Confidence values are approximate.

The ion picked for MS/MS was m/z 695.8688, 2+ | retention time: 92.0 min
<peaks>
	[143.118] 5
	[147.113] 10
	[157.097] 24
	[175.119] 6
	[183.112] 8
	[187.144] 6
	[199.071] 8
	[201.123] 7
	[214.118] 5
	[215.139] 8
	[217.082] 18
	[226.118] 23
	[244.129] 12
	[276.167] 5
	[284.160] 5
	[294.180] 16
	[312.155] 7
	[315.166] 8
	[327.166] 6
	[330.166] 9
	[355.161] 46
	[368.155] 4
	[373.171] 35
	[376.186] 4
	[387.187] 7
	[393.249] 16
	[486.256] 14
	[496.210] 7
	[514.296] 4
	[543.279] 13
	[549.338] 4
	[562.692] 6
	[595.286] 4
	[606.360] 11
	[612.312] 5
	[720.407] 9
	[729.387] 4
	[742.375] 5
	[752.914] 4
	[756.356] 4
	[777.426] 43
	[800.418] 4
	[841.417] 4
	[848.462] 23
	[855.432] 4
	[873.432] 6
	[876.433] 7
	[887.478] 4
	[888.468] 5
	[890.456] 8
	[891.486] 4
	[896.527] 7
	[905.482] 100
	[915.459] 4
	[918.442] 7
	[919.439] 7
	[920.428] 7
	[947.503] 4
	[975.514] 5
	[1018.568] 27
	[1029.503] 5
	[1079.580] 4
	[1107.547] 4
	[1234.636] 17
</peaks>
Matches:
1. (carb)-ISELGAGNGGVVFK (confidence 0.99)
Error: -1.6 ppm | Matched intensity: 70% | Taxon: Homo sapiens | Neutral mass: 1389.723 Da | Order taken from the database: G10-V11
Fragment ions: y1 = 147.11, b1 = 157.10, SE-H2O internal = 199.07, GGV internal = 214.12, SE internal = 217.08, b2-H2O = 226.12, b2 = 244.13, y2 = 294.18, SEL-H2O internal = 312.16, SEL internal = 330.17, b3-H2O = 355.16, b3 = 373.17, SELG internal = 387.19, y3 = 393.25, b4 = 486.26, b5 = 543.28, y5 = 549.34, y6 = 606.36, y7 = 720.41, y8 = 777.43, y9 = 848.46, y10 = 905.48, y11 = 1018.57, y13 = 1234.64

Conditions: Sample species: Homo sapiens. Experimental condition: strain: NB4; material: cells; medium: RPMI-1640; method: label-free nanoLC-MS/MS, Q Exactive, Top10 HCD. The protease here was trypsin. Precursor fragmentation: HCD.